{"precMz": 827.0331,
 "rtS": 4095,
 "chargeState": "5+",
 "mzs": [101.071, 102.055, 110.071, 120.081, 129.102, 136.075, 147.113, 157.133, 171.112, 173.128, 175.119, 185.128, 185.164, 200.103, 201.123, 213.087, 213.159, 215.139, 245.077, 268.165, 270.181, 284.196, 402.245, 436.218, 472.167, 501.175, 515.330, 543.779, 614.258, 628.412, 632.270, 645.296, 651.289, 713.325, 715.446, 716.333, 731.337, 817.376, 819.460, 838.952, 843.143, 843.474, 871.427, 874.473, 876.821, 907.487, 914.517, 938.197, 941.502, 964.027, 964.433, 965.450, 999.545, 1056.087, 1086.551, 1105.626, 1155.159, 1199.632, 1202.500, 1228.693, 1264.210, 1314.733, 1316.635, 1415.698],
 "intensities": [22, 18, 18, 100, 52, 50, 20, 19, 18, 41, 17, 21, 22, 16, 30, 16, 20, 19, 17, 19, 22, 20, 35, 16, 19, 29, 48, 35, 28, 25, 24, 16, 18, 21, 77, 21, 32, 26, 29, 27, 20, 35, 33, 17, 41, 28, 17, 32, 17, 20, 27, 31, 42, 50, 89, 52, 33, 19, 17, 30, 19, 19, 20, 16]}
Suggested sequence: EM[Oxidation]QGGLVGSDETVALTAFVVIALHHGLAVLPDKNSEQLR
Conf.: good
Modifications: oxidation on M2
Precursor error: -4.3 ppm
Explained intensity: 67%
Measured neutral mass: 4130.129 Da
Annotated peaks: 120.081 (F immonium) | 1086.551 (y9) | 1105.626 (y20²⁺) | 1056.087 (y19²⁺) | 999.545 (y18²⁺) | 876.821 (y24³⁺) | 173.128 (int(TV-CO)) | 543.779 (y9²⁺) | 843.474 (y23³⁺ iso1) | 1155.159 (y21²⁺) | 938.197 (y26³⁺) | 731.337 (b7) | 201.123 (int(TV)) | 1228.693 (y22²⁺) | 501.175 (b5-H2O) | 819.460 (y22³⁺) | 614.258 (b6-H2O) | 907.487 (y16²⁺) | 838.952 (y15²⁺) | 632.270 (b6) | 185.164 (int(LV-CO)) | 101.071 (Q immonium) | 270.181 (int(GLV)) | 713.325 (b7-H2O) | 185.128 (int(AL)) | 284.196 (int(VAL)) | 964.027 (y17²⁺) | 213.159 (int(LV)) | 843.143 (y23³⁺) | 1264.210 (y23²⁺) | 1314.733 (y24²⁺) | 157.133 (int(AL-CO)) | 215.139 (int(LT)) | 1199.632 (y10) | 110.071 (H immonium) | 171.112 (int(GL)) | 102.055 (a1) | 914.517 (y25³⁺) | 874.473 (y7) | 1202.500 (b12-H2O) | 245.077 (int(DE)) | 175.119 (y1) | 213.087 (b2-CH4SO)

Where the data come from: Digestion of the proteins employed trypsin. Instrument: Q Exactive HF-X.